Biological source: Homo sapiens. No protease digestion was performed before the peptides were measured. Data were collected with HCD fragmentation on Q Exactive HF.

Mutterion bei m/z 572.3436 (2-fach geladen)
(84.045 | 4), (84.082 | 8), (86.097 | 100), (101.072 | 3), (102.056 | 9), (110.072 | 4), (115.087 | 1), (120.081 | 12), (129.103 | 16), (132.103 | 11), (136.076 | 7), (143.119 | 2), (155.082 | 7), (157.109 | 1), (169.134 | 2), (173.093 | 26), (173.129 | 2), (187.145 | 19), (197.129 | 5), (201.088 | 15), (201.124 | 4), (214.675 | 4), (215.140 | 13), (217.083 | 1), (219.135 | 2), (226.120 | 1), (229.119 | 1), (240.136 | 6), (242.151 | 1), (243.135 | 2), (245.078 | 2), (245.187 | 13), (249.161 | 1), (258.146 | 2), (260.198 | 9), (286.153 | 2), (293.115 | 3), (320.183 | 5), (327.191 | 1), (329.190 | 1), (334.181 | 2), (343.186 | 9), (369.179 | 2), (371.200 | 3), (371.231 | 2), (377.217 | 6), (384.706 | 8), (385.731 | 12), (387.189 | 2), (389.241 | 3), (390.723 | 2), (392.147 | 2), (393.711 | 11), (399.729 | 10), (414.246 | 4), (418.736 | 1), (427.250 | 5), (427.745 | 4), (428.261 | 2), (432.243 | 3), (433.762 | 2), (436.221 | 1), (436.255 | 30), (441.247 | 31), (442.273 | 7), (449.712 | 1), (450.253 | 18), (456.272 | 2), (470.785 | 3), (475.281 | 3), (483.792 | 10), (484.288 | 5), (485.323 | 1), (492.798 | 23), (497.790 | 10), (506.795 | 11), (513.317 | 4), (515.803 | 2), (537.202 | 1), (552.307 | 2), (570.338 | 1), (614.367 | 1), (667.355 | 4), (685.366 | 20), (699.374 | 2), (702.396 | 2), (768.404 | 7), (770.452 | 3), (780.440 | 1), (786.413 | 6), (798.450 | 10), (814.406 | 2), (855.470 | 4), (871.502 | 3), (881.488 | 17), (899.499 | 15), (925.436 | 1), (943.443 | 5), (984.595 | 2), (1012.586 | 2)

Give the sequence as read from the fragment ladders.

The precursor has m/z 572.3436 and charge 2+, which gives a neutral mass of 1142.673 Da.

b series read N-terminus first; origin at a proton (1.007):
b2 286.153: +285.146 = maybe E + R, or V + W; order not shown
b3 414.246: +128.093 = K
b4 513.317: +99.071 = V
b5 570.338: +57.021 = G
b6 685.366: +115.028 = D
b7 798.450: +113.084 = L/I
b8 899.499: +101.049 = T
b9 1012.586: +113.087 = L/I
The gap from the last b ion to the whole peptide (MH+, less water) is 113.08, which corresponds to L/I

Partial sequence: <285.146>KVGDLTLL. Leu and Ile weigh the same, so both are written L.

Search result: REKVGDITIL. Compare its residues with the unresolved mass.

RE accounts for the 285.146 gap (calc. 285.144).
Its calculated mass is 1142.666 Da, and the precursor gives 1142.673.

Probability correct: 99%
Annotated peaks:
- 84.05: immonium E-H2O
- 84.08: immonium K-NH3
- 86.10: immonium L/I
- 102.06: immonium E
- 132.10: y1
- 187.15: int. IT-CO
- 197.13: int. IT-H2O
- 201.12: int. DI-CO
- 215.14: int. IT
- 229.12: int. DI
- 240.14: int. EK-H2O
- 245.19: y2
- 258.15: int. EK
- 286.15: b2
- 334.18: b6-H2O(2+)
- 343.19: b6(2+)
- 387.19: int. GDIT
- 390.72: b7-H2O(2+)
- 399.73: b7(2+)
- 414.25: b3
- 441.25: b8-H2O(2+)
- 450.25: b8(2+)
- 485.32: a4
- 497.79: b9-H2O(2+)
- 506.80: b9(2+)
- 513.32: b4
- 570.34: b5
- 667.36: b6-H2O
- 685.37: b6
- 770.45: a7
- 780.44: b7-H2O
- 798.45: b7
- 871.50: a8
- 881.49: b8-H2O
- 899.50: b8
- 984.60: a9
- 1012.59: b9
Likely also present: AEEDFYEKL (2+), giving b2 201.09, y2 260.20, y3 389.24, y4 552.31, y5 699.37, y6 814.41, y7 943.44